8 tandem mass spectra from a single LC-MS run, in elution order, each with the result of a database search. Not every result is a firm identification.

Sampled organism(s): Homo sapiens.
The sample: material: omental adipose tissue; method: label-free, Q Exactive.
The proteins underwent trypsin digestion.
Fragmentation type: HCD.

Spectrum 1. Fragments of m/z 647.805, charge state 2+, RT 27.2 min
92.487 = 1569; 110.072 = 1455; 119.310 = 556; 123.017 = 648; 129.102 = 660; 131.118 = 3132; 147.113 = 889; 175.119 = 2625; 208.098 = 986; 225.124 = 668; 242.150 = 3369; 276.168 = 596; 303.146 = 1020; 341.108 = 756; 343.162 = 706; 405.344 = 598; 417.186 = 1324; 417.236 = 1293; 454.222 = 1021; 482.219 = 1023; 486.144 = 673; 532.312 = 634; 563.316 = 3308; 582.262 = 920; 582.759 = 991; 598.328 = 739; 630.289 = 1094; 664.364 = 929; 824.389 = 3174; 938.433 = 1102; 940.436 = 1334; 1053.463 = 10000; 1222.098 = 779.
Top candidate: LQN(deam)NC(cam)TSSITR, probability 95%; LQNN(deam)C(cam)TSSITR, probability 5%
The site of the modification is ambiguous.
Theoretical neutral mass: 1293.5983 Da
Labelled peaks, assuming the first: 1053.463 (y9), 242.150 (b2), 563.316 (y5), 824.389 (y7), 175.119 (y1), 938.433 (y8), 582.759 (y10-H2O++ isotope), 664.364 (y6), 582.262 (y10-H2O++), 225.124 (b2-NH3), 276.168 (y2)

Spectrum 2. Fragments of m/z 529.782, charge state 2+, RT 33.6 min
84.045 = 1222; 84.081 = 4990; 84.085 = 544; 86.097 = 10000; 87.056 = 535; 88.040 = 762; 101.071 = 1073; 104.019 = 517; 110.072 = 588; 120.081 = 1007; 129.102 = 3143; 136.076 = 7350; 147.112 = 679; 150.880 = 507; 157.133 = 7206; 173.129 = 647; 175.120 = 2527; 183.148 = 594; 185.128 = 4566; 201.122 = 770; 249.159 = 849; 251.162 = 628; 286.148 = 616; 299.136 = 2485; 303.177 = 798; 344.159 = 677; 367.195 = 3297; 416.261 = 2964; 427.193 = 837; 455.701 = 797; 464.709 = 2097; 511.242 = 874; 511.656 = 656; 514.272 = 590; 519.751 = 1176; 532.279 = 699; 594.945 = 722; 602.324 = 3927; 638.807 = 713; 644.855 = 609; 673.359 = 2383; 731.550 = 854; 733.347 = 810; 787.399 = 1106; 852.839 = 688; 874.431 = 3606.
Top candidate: ALSNAAN(deam)LQR, probability 99%
Theoretical neutral mass: 1057.5516 Da
Labelled peaks: 86.097 (L/I immonium), 157.133 (a2), 185.128 (b2), 602.324 (y5), 874.431 (y8), 416.261 (y3), 175.120 (y1), 673.359 (y6), 84.045 (Q-NH3 immonium), 787.399 (y7), 101.071 (Q immonium), 511.242 (b6-NH3), 303.177 (y2), 201.122 (int LS), 344.159 (int SNAA), 173.129 (int LS-CO), 286.148 (y2-NH3), 87.056 (N immonium)

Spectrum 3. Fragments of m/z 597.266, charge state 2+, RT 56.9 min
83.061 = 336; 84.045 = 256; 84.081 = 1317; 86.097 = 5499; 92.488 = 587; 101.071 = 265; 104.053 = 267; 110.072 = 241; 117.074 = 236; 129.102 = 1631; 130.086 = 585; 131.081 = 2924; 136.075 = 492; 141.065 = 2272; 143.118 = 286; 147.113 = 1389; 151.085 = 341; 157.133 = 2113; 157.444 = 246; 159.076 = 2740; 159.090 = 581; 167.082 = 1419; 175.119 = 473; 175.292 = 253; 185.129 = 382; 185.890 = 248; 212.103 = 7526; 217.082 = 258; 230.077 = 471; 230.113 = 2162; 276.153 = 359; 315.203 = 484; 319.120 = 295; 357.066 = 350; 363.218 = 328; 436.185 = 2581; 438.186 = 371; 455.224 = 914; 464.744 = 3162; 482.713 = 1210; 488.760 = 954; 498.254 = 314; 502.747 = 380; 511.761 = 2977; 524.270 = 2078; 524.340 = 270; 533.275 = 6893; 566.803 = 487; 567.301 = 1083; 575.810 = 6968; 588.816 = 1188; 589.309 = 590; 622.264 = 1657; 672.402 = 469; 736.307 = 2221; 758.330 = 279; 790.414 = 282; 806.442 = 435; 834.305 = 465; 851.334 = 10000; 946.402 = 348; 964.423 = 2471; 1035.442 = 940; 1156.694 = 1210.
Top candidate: ASALN(deam)NWC(cam)EK, probability 98%
Theoretical neutral mass: 1192.5183 Da
Labelled peaks: 851.334 (y6), 212.103 (b3-H2O), 86.097 (L/I immonium), 131.081 (a2), 159.076 (b2), 436.185 (y3), 964.423 (y7), 141.065 (b2-H2O), 736.307 (y5), 230.113 (b3), 157.133 (int AL-CO), 622.264 (y4), 129.102 (y1-H2O), 147.113 (y1), 84.081 (K-NH3 immonium), 482.713 (y7++), 130.086 (y1-NH3), 159.090 (W immonium), 230.077 (int N(deam)N), 834.305 (y6-NH3), 185.129 (int AL), 276.153 (y2), 946.402 (y7-H2O), 84.045 (E-H2O immonium)

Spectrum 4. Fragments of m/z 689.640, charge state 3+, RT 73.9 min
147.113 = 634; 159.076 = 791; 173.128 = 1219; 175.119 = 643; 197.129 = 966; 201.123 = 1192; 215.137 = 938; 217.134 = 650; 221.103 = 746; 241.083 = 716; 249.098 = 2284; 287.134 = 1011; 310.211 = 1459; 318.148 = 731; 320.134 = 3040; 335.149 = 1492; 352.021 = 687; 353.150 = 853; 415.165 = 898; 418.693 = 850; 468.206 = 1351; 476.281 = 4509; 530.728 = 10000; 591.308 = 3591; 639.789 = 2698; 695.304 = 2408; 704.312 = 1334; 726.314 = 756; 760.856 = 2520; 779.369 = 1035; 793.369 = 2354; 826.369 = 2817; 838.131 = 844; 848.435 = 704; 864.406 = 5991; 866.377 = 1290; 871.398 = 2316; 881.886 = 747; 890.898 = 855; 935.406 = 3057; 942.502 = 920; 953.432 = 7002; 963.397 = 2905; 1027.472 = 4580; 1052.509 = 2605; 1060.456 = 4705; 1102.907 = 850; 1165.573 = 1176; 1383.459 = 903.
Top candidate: TGQEMIEGGHYASDN(deam)VTTR, probability 99%
Theoretical neutral mass: 2065.9011 Da
Labelled peaks: 864.406 (y8), 1027.472 (y9), 476.281 (y4), 591.308 (y5), 826.369 (y15++), 639.789 (y12++), 760.856 (y14++), 695.304 (y13-H2O++), 793.369 (y7), 704.312 (y13++), 287.134 (b3), 890.898 (y16++), 159.076 (b2), 881.886 (y16-H2O++), 175.119 (y1)

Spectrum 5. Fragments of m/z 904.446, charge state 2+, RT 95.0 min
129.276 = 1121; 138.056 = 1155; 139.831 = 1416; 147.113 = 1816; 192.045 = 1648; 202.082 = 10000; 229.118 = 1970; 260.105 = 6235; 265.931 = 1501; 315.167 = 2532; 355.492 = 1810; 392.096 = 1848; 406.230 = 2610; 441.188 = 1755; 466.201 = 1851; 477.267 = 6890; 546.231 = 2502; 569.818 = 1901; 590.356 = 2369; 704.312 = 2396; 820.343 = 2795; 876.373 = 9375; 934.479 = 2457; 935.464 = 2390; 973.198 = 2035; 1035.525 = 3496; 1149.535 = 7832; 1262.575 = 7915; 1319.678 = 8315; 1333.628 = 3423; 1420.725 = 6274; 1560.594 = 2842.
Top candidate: GAMQTGLNTTQN(deam)IATGTK, probability 70%; GAMQTGLNTTQ(deam)NIATGTK, probability 30%
The site of the modification is ambiguous.
Labelled peaks, assuming the first: 1319.678 (y13), 477.267 (y5), 1420.725 (y14), 260.105 (b3), 1035.525 (y10), 406.230 (y4), 546.231 (b6), 934.479 (y9), 590.356 (y6), 147.113 (y1)

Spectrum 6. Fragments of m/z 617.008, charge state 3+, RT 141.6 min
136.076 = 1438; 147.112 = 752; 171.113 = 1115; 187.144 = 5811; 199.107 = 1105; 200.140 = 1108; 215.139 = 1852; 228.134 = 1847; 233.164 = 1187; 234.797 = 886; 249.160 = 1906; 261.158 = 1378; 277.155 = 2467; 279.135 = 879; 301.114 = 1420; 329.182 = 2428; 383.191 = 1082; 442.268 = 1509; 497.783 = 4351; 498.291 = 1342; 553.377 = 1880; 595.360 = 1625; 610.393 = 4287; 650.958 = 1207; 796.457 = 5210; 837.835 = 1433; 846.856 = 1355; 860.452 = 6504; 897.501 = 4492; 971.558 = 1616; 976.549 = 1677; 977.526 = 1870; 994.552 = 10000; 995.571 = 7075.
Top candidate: TLNIN(deam)GQIPTGEGPPLVK, probability 90%; TLNINGQ(deam)IPTGEGPPLVK, probability 10%
The site of the modification is ambiguous.
Theoretical neutral mass: 1847.9993 Da
Labelled peaks, assuming the first: 994.552 (y10), 187.144 (a2), 796.457 (y8), 897.501 (y9), 497.783 (y10++), 610.393 (y6), 329.182 (b3), 553.377 (y5), 977.526 (y10-NH3), 215.139 (b2), 228.134 (int LN), 976.549 (y10-H2O), 442.268 (b4), 301.114 (int N(deam)GQ), 171.113 (int PT-CO), 200.140 (int LN-CO), 199.107 (int PT), 147.112 (y1)

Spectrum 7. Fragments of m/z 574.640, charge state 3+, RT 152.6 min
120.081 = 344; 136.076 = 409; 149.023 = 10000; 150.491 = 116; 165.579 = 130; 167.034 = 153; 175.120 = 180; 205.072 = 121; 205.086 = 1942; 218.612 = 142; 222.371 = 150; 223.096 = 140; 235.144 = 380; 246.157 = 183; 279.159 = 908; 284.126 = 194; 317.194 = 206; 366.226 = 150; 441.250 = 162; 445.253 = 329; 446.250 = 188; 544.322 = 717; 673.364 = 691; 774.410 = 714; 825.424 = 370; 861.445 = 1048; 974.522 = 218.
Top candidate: VYDSVLALSTEVQAAR, probability 99%
Theoretical neutral mass: 1720.8996 Da
Labelled peaks: 861.445 (y8), 544.322 (y5), 774.410 (y7), 673.364 (y6), 136.076 (Y immonium), 235.144 (a2), 445.253 (y4), 974.522 (y9), 317.194 (y3), 246.157 (y2), 175.120 (y1)

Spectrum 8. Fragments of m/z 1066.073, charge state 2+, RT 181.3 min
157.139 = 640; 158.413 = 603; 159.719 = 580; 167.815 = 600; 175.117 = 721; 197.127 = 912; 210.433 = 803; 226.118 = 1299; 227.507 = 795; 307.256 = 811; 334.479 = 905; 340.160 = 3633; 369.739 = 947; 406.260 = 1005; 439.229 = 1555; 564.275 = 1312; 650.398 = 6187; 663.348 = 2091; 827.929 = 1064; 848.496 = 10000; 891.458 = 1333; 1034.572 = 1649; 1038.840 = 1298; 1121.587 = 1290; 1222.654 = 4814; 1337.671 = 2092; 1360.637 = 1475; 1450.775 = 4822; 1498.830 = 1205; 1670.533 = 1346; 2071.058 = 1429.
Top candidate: QLPQNVLDTSWPTPPPALR as its M+1 isotope, probability 90%
Theoretical neutral mass: 2129.1269 Da
Labelled peaks: 848.496 (y8), 650.398 (y6), 1450.775 (y13), 1222.654 (y11), 340.160 (int PQN), 1337.671 (y12), 663.348 (b6-NH3), 1034.572 (y9), 439.229 (int PQNV), 891.458 (b8-NH3), 564.275 (b5-NH3), 226.118 (int PQ), 175.117 (y1)